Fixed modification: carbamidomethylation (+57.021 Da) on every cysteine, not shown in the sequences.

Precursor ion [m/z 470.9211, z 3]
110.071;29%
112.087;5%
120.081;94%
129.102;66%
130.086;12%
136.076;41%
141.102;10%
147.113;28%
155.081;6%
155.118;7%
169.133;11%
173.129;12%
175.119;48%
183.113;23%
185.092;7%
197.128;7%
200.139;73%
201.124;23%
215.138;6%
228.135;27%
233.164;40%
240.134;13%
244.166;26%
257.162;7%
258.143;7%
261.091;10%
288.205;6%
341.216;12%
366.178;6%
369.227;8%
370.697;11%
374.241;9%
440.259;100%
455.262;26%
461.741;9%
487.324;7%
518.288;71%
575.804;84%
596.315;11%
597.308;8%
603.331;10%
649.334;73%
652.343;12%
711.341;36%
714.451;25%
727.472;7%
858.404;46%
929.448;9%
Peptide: IFDLNRPDAPPR
ID confidence: firm, 99%
Modifications: none | Chemical formula: C63H99N19O18 | Monoisotopic mass: 1409.7415 Da | Error: -0.1 ppm | Bonds covered: 8 of 11 | Observed mass: 1409.741 Da | Order not fixed by the main ion series: N5-R6, P7-D8
Peaks accounted for: Imm-R-NH3 at 112.087 | Imm-F at 120.081 | y1 at 175.119 | a2 at 233.164 | y3 at 369.227 | y4 at 440.259 | y8^2+ at 461.741 | y9^2+ at 518.288 | y10^2+ at 575.804 | y11^2+ at 649.334 | y6 at 652.343
Apparently also in the isolation window: NINLIVQK (2+), giving y1 at 147.113 | b2 at 228.135 | y3 at 374.241 | b4 at 455.262 | y4 at 487.324 | y6 at 714.451

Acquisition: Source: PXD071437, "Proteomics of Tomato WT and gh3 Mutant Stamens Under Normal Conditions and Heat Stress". Sample: Solanum lycopersicum. Experimental condition: strain: Micro-Tom; material: stamens from 10 mm floral buds. For digestion, trypsin was used. Run on Q Exactive.